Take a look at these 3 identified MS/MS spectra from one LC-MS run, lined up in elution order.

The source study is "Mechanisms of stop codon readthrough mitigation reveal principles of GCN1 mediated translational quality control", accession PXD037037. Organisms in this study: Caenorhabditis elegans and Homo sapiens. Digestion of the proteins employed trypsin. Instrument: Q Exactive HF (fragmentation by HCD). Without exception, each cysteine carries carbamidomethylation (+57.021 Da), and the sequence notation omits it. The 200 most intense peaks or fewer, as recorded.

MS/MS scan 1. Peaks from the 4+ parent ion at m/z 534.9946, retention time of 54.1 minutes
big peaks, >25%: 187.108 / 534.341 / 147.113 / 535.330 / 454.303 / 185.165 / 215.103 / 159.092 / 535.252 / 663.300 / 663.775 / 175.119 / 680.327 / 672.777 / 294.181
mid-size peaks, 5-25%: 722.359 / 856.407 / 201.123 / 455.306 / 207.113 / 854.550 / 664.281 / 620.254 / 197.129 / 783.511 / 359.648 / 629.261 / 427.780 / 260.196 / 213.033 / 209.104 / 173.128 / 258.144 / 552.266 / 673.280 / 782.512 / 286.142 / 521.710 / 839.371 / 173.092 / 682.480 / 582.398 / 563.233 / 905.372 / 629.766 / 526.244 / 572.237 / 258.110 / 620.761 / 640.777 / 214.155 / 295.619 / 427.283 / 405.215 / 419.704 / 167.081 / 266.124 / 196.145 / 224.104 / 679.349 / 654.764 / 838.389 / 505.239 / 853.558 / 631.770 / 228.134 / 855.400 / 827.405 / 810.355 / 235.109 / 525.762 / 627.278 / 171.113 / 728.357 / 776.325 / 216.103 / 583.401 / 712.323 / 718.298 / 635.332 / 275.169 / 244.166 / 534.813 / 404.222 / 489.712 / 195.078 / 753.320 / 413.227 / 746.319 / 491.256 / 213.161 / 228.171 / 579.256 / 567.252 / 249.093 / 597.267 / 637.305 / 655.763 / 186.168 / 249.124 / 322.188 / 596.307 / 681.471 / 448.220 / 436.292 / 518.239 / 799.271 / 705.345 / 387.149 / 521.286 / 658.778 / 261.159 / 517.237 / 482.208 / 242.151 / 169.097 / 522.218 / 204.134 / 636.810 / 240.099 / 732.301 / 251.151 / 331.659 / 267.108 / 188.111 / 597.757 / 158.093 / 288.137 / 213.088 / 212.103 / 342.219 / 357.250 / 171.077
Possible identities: {"LRDEM(+15.99)DEHTNSIQEEFK": 0.99}
Mods: oxidation on M5
Calculated monoisotopic mass: 2135.9430 Da
Precursor mass error: +3.0 ppm
Bonds covered: 9 of 16
Neutral mass: 2135.949 Da
Peak assignments: y1 = 147.113, y2 = 294.181, y4 = 552.266, y5 = 680.327, b6 = 776.325, b7 = 905.372, b9^2 = 572.237, b10^2 = 629.261, b11^2 = 672.777, y3-H2O = 405.215, y5-NH3 = 663.300, y5-H2O^2 = 331.659, b4-NH3^2 = 249.124, b6-CH4SO = 712.323, b9-H2O^2 = 563.233, b10-H2O^2 = 620.254, b11-H2O^2 = 663.775, internal QEE = 387.149, b10-H2O^2 isotope = 620.761, b10^2 isotope = 629.766, b11-H2O^2 isotope = 664.281, b11^2 isotope = 673.280
Looks chimeric with: DVATVKPPLK, 2+, precursor 534.33. Ions: b2 = 215.103, y2 = 260.196, b3 = 286.142, y3 = 357.250, y4 = 454.303, y5 = 582.398, y7 = 782.512

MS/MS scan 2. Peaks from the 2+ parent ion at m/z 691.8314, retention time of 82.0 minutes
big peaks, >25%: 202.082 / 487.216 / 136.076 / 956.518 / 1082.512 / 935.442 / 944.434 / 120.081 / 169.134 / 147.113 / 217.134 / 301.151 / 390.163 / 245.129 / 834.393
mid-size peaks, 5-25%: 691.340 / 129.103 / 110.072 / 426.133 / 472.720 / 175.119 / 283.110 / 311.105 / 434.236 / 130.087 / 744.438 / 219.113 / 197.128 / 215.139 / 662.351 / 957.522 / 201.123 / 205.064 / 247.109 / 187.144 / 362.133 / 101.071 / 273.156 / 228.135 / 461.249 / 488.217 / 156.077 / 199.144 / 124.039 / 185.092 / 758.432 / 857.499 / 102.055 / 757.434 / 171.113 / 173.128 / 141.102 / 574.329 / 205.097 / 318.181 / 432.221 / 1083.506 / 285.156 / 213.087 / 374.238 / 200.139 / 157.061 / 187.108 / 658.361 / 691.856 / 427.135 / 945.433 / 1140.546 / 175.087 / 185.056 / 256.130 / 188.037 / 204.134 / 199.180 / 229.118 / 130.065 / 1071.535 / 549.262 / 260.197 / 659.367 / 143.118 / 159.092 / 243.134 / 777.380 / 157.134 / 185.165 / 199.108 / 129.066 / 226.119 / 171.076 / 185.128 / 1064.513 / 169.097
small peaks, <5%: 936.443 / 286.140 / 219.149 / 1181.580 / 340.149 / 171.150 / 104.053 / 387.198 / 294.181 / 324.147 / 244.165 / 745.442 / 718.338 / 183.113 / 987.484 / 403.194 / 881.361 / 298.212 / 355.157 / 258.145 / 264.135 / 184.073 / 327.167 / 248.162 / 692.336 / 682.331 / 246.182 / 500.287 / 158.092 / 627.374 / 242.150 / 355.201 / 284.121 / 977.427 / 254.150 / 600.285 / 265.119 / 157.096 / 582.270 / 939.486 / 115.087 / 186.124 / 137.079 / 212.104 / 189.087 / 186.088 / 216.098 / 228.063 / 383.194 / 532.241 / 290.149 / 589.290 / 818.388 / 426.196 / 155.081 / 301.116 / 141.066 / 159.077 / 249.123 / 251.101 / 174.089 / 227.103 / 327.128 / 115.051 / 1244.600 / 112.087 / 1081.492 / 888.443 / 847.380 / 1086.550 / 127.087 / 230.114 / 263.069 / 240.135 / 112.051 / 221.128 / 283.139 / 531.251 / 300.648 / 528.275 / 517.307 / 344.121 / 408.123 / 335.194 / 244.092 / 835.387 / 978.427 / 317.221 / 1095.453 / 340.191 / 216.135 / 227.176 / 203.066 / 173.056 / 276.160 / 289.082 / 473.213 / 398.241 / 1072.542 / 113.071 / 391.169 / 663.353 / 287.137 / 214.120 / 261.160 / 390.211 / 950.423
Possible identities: {"SNVFTGDLDTTGR": 0.99}
Mods: none
Calculated monoisotopic mass: 1381.6474 Da
Precursor mass error: +0.6 ppm
Bonds covered: 9 of 12
Neutral mass: 1381.648 Da
Peak assignments: y1 = 175.119, y4 = 434.236, y6 = 662.351, y7 = 777.380, y9 = 935.442, y10 = 1082.512, y11 = 1181.580, b2 = 202.082, b3 = 301.151, b5 = 549.262, b8 = 834.393, y1-NH3 = 158.092, b2-H2O = 184.073, b2-NH3 = 185.056, b3-H2O = 283.139, b3-NH3 = 284.121, b5-H2O = 531.251, b5-NH3 = 532.241, a2 = 174.089, a3 = 273.156, internal GDL = 286.140, immonium R-NH3 = 112.087, immonium F = 120.081, y6 isotope = 663.353, y9 isotope = 936.443

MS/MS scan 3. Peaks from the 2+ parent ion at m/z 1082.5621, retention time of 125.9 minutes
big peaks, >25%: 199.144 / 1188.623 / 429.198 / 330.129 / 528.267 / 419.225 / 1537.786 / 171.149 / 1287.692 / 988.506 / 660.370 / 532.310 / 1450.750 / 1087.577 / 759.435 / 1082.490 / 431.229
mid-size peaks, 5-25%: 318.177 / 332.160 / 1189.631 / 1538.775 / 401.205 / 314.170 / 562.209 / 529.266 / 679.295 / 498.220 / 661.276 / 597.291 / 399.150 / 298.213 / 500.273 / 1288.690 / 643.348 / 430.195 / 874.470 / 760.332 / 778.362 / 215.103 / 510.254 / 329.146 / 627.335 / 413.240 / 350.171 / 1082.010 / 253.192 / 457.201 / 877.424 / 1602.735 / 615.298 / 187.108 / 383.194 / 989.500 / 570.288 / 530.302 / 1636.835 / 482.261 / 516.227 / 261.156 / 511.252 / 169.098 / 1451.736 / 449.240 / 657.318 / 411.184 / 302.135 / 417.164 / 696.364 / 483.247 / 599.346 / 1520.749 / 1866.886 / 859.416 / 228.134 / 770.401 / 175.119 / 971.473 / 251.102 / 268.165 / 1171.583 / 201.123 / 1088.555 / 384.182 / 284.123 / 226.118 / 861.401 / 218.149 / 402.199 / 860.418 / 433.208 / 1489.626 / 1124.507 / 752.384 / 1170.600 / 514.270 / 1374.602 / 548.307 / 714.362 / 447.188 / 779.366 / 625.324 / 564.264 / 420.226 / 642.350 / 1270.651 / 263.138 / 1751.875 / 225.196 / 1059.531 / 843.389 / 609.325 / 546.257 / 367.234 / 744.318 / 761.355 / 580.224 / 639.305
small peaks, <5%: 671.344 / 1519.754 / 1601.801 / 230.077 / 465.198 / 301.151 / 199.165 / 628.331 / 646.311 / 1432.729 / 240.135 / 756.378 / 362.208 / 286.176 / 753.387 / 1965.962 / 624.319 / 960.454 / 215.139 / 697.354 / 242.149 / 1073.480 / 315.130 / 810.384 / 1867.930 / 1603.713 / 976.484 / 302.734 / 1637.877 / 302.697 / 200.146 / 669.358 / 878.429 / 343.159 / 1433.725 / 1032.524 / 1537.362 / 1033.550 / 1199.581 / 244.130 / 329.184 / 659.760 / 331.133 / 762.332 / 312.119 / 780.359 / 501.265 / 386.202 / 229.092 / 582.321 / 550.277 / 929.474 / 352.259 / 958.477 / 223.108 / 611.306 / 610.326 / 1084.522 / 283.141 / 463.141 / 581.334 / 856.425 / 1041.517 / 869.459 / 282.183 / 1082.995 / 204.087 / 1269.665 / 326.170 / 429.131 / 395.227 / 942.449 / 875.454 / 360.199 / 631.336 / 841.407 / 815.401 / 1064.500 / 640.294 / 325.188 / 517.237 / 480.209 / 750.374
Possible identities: {"VVVDDVSYVTVNDVQITGNK": 0.99}
Mods: none
Calculated monoisotopic mass: 2163.1059 Da
Precursor mass error: +1.7 ppm
Bonds covered: 17 of 19
Neutral mass: 2163.110 Da
Peak assignments: y2 = 261.156, y3 = 318.177, y4 = 419.225, y5 = 532.310, y6 = 660.370, y7 = 759.435, y8 = 874.470, y9 = 988.506, y10 = 1087.577, y11 = 1188.623, y12 = 1287.692, y13 = 1450.750, y14 = 1537.786, y16 = 1751.875, y18 = 1965.962, b2 = 199.144, b3 = 298.213, b4 = 413.240, b5 = 528.267, b6 = 627.335, b7 = 714.362, b8 = 877.424, y2-NH3 = 244.130, y3-NH3 = 301.151, y4-NH3 = 402.199, y6-NH3 = 643.348, y9-NH3 = 971.473, y14-NH3 = 1520.749, b4-H2O = 395.227, b5-H2O = 510.254, b6-H2O = 609.325, b7-H2O = 696.364, b8-H2O = 859.416, b10-H2O = 1059.531, a2 = 171.149, a5 = 500.273, internal VS-H2O = 169.098, internal VS = 187.108, internal VT = 201.123, internal VD = 215.103, internal IT = 215.139, internal SY-CO = 223.108, internal VQ = 228.134, internal ND = 230.077, internal QI = 242.149, internal SY = 251.102, internal YV = 263.138, internal DVS-H2O = 284.123, internal DVS = 302.135, internal VVD = 314.170, internal VND = 329.146, internal VDD = 330.129, internal VSY-H2O = 332.160, internal DVQ = 343.159, internal VSY = 350.171, internal ITGN = 386.202, internal DDVS = 417.164, internal VVDD = 429.198, internal TVND = 430.195, internal VSYV = 449.240, internal NDVQ = 457.201, internal DVSY = 465.198, b2 isotope = 200.146, internal VDD isotope = 331.133, y4 isotope = 420.226, b5 isotope = 529.266, b6-H2O isotope = 610.326, b8-H2O isotope = 860.418, b8 isotope = 878.429, y11 isotope = 1189.631, y12 isotope = 1288.690
Looks chimeric with: AYNNVLDSYGQEWTYANR, 2+, precursor 1082.49. Ions: y1 = 175.119, y3 = 360.199, y9 = 1124.507, y11 = 1374.602, y12 = 1489.626